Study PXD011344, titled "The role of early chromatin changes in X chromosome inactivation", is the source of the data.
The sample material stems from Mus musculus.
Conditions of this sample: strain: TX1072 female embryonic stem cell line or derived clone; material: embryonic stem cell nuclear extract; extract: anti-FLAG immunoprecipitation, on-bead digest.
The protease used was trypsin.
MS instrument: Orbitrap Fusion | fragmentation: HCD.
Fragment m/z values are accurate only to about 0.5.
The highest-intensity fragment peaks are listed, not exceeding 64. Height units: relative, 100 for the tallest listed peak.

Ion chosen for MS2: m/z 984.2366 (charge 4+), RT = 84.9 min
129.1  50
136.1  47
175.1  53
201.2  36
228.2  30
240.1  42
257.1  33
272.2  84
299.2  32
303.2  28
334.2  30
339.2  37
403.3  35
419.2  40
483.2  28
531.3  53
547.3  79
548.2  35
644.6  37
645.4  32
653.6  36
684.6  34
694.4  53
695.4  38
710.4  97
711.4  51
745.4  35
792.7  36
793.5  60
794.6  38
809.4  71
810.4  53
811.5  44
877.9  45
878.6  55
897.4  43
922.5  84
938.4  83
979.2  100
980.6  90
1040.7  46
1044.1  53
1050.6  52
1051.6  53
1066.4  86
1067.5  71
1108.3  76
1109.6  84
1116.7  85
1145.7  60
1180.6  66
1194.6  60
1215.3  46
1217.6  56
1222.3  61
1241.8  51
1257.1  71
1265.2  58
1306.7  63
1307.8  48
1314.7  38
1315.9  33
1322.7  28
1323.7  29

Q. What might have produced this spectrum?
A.
- LKDINKVAEDLESEGLMAEEVQAVQQQEVYGAM[Oxidation]PR | very likely, 95%

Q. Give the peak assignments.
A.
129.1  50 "none"
136.1  47 "Imm-Y"
175.1  53 "y1"
201.2  36 "none"
228.2  30 "none"
240.1  42 "none"
257.1  33 "none"
272.2  84 "y2"
299.2  32 "none"
303.2  28 "none"
334.2  30 "none"
339.2  37 "b3-H2O"
403.3  35 "none"
419.2  40 "y3"
483.2  28 "none"
531.3  53 "none"
547.3  79 "y5"
548.2  35 "y5 13C"
644.6  37 "none"
645.4  32 "none"
653.6  36 "none"
684.6  34 "none"
694.4  53 "b6-H2O"
695.4  38 "none"
710.4  97 "y6"
711.4  51 "y6 13C"
745.4  35 "none"
792.7  36 "none"
793.5  60 "none"
794.6  38 "none"
809.4  71 "y7"
810.4  53 "none"
811.5  44 "none"
877.9  45 "none"
878.6  55 "none"
897.4  43 "none"
922.5  84 "none"
938.4  83 "y8"
979.2  100 "b18++"
980.6  90 "none"
1040.7  46 "none"
1044.1  53 "none"
1050.6  52 "none"
1051.6  53 "none"
1066.4  86 "y9"
1067.5  71 "y9 13C"
1108.3  76 "b20++"
1109.6  84 "none"
1116.7  85 "none"
1145.7  60 "none"
1180.6  66 "none"
1194.6  60 "y10"
1215.3  46 "none"
1217.6  56 "none"
1222.3  61 "none"
1241.8  51 "none"
1257.1  71 "b23++"
1265.2  58 "none"
1306.7  63 "b24++"
1307.8  48 "none"
1314.7  38 "none"
1315.9  33 "none"
1322.7  28 "y11"
1323.7  29 "none"

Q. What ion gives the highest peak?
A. The ion b18++ accounts for m/z 979.2: the first 18 residues (LKDINKVAEDLESEGLMA), charge 2+.

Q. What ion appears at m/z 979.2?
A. m/z 979.2 corresponds to b18++, i.e. the first 18 residues (LKDINKVAEDLESEGLMA), charge 2+.

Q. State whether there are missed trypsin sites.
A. 2: after K2 and K6.

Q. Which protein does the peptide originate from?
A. Spectrin alpha chain, non-erythrocytic 1 (Sptan1, P16546), residues 1147 to 1181.